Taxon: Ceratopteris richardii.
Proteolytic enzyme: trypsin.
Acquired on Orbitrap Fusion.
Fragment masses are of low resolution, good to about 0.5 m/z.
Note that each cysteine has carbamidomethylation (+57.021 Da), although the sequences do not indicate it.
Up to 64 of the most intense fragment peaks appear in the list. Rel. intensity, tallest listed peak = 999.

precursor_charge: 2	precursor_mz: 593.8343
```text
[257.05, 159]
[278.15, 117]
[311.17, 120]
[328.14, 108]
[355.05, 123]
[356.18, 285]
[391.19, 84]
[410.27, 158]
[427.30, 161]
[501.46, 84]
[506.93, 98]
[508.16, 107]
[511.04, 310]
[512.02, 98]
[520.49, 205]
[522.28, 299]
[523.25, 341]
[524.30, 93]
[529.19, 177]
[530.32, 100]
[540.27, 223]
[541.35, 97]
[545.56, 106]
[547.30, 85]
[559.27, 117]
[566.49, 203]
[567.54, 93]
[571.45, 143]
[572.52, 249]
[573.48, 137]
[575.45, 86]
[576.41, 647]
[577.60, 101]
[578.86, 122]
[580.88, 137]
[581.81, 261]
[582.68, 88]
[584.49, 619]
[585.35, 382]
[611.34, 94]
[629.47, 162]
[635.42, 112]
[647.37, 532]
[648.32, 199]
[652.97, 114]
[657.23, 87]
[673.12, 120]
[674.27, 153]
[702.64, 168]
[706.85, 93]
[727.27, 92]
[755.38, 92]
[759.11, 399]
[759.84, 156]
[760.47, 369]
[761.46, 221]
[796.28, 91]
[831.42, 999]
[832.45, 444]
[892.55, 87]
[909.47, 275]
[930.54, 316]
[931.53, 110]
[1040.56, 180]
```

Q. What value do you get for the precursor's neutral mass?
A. 1185.654 Da. Working: subtract the proton mass 1.00728 from the m/z, then multiply by 2.

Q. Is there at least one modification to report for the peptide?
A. No reportable modification.

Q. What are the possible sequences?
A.
  ANAVALANALMK: 99%

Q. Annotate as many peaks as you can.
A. 257.05 b3; 278.15 y2; 328.14 a4; 356.18 b4; 391.19 y3; 410.27 b5-NH3; 427.30 b5; 501.46 y10(2+); 522.28 b6-H2O; 523.25 b6-NH3; 524.30 b6-NH3 13C; 540.27 b6; 541.35 b6 13C; 559.27 y5-NH3; 576.41 y5; 577.60 y5 13C; 584.49 parent-H2O(2+); 611.34 b7; 647.37 y6; 648.32 y6 13C; 760.47 y7; 761.46 y7 13C; 831.42 y8; 832.45 y8 13C; 909.47 b10; 930.54 y9; 931.53 y9 13C; 1040.56 b11

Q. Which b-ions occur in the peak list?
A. b3, b4, b5, b6, b7, b10 and b11.

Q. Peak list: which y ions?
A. y2, y3, y5, y6, y7, y8, y9 and y10.

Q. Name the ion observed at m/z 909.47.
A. Peak m/z 909.47 -> b10: the first 10 residues (ANAVALANAL), charge 1+.

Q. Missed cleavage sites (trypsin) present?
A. None present.